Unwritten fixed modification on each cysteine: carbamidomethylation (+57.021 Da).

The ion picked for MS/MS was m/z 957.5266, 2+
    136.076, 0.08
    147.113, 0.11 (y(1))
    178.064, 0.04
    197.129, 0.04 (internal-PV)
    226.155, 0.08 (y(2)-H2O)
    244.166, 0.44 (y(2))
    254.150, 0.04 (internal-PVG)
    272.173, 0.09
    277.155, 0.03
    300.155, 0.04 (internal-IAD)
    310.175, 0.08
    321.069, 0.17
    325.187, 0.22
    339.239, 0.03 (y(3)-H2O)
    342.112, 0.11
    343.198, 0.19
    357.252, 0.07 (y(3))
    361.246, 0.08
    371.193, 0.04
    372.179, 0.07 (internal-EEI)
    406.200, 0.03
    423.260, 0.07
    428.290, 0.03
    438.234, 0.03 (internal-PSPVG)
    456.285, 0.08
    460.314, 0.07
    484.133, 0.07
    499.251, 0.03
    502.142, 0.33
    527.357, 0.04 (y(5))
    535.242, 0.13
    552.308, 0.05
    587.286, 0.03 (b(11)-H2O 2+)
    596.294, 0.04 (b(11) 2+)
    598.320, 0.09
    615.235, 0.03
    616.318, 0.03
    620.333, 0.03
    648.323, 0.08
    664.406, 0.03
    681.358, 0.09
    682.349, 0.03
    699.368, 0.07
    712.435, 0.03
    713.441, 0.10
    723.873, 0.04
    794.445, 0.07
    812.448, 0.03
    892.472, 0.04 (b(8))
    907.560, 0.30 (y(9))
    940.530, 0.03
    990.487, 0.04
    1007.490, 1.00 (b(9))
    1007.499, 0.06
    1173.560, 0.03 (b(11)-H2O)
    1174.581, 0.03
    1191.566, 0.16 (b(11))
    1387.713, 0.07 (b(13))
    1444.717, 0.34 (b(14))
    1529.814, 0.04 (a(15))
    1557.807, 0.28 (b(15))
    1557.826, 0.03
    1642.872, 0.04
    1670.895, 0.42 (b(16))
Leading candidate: RVHGEEIADPSPVGLLPK
Reliability: 90%
Other contenders: none in contention
Elemental formula: C85H140N24O26; Monoisotopic mass: 1913.0371 Da; Precursor mass error: +0.8 ppm; Bonds covered: 8 of 17; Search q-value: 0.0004; Protein match: phosphoenolpyruvate carboxykinase (GTP) (NEMVEDRAFT_v1g166166, A7S416); Residues: 535-552; Organism: Nematostella vectensis; Neutral mass: 1913.039 Da; Order not fixed by the main ion series: R1-A8, P10-S11, P12-V13

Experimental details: The biological material was derived from Nematostella vectensis. Protein cleavage by trypsin. The spectra were recorded on Q Exactive. The peak lists were processed by MaxQuant, which moves fragments of known charge to their 1+ m/z.